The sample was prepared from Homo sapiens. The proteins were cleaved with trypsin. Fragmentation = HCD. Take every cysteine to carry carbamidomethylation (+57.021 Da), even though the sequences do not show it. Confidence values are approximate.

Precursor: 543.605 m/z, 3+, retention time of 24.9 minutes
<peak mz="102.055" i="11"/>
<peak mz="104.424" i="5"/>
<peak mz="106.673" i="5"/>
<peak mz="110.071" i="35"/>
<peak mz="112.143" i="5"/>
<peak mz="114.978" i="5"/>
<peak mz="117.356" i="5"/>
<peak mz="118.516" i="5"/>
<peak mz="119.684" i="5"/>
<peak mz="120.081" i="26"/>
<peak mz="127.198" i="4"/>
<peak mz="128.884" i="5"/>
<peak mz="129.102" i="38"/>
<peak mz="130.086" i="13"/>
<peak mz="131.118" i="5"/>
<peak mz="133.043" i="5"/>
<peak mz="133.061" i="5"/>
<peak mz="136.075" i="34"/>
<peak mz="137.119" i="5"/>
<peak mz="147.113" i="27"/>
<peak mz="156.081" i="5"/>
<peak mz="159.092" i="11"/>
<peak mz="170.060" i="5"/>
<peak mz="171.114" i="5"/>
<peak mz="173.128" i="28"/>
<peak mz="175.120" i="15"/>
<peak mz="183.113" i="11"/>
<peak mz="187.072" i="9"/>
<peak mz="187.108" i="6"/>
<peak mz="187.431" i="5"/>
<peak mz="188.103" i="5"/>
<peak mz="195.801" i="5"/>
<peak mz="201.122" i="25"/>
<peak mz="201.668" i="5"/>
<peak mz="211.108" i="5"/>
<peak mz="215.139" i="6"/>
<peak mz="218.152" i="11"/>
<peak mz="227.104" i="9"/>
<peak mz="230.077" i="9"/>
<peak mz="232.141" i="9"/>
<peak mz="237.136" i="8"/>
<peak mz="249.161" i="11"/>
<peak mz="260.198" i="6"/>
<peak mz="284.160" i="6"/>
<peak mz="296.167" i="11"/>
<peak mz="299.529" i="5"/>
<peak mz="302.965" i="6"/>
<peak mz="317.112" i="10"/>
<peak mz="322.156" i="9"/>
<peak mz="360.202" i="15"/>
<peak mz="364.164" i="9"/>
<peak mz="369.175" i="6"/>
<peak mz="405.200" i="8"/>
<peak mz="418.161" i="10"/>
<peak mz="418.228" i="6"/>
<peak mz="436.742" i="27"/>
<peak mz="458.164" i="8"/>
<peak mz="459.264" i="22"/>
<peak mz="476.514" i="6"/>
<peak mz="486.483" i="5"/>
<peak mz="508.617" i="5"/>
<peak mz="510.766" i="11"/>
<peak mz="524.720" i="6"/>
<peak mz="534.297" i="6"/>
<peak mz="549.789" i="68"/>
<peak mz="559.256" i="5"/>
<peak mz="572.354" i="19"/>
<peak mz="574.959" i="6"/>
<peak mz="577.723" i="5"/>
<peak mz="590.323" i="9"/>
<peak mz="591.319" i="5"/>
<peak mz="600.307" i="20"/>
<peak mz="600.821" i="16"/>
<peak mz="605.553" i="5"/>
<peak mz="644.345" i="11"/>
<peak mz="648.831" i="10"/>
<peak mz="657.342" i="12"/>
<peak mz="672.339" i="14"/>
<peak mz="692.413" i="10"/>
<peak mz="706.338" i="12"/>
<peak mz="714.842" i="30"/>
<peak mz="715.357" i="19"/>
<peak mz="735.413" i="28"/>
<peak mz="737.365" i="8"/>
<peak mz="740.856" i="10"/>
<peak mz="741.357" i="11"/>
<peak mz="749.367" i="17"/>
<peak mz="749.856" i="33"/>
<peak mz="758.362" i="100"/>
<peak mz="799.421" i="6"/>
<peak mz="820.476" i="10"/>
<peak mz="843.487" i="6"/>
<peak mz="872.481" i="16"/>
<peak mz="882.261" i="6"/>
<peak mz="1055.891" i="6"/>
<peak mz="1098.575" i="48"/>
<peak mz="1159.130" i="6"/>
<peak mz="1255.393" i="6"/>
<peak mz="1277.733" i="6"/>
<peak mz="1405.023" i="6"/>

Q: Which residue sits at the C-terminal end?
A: Arginine, R.

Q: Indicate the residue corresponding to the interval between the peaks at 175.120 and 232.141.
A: Measured gap 57.021 versus residue mass 57.021: a match to glycine (G).

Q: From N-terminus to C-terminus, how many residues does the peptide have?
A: 14 residues in total.

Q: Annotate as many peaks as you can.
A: 175.120 (y1 +R), 232.141 (y2 +G), 360.202 (y3 +Q), 459.264 (y4 +V), 572.354 (y5 +L), 735.413 (y6 +Y), 872.481 (y7 +H), 436.742 (y7(2+)), 1098.575 (y9 +PE), 549.789 (y9(2+)), 600.307 (y10(2+) +T), 657.342 (y11(2+) +N), 714.842 (y12(2+) +D), 758.362 (y13(2+) +S), 201.122 (b2 +LS), 648.831 (y11-17(2+)), 706.338 (y12-17(2+)), 749.367 (y13-18(2+)), 749.856 (y13-17(2+)), 183.113 (b2-18), 173.128 (a2), 227.104 (internal PE), 230.077 (internal DN), 317.112 (internal SDN), 364.164 (internal PEH), 418.161 (internal SDNT), 102.055 (immonium E), 110.071 (immonium H), 136.075 (immonium Y)

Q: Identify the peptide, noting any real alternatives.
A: {"LSDNTPEHYLVQGR": "very strong"}

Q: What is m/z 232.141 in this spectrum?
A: Assignment for m/z 232.141: y2, i.e. the last 2 residues (GR), charge 1+.

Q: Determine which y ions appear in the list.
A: y1, y2, y3, y4, y5, y6, y7, y9, y10, y11, y12 and y13.

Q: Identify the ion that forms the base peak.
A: Peak at m/z 758.362, assigned y13(2+): the last 13 residues (SDNTPEHYLVQGR), charge 2+.

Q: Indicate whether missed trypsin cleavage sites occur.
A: The peptide contains none.